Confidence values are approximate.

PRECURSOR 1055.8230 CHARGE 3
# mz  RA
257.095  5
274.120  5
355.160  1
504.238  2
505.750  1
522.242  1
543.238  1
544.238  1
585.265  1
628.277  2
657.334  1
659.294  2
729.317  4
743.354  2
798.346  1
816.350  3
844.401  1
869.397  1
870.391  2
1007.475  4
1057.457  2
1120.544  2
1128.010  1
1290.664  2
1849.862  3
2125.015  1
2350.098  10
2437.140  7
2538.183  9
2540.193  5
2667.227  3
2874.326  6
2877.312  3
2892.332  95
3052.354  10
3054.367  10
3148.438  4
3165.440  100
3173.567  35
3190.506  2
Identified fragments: y6 743.354, y7 +T 844.401, y8 +Y 1007.475, y8^2+ 504.238, y9 +I 1120.544, y11 +GI 1290.664, y16 1849.862, y18 +QF 2125.015, y20 +PQ 2350.098, y21 +S 2437.140, y22 +T 2538.183, y25 +PEQ 2892.332, y26 +C(cam) 3052.354, b2 +IC(cam) 274.120, b5 +PEQ 628.277, b6 +T 729.317, b7 +S 816.350, y25-18 2874.326, b7-18 798.346, precursor 3165.440, internal PEQ 355.160, internal PEQTS 543.238
Candidate peptides:
1) IC(cam)PEQTSPQQFLC(cam)GNDGIIYTSAC(cam)HLR (high, 90%)
Cleavages seen: 12 of 26 | Observed mass: 3164.447 Da

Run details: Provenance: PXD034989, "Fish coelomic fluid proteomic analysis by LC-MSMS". Digestion was done with trypsin. Source instrument: timsTOF Pro.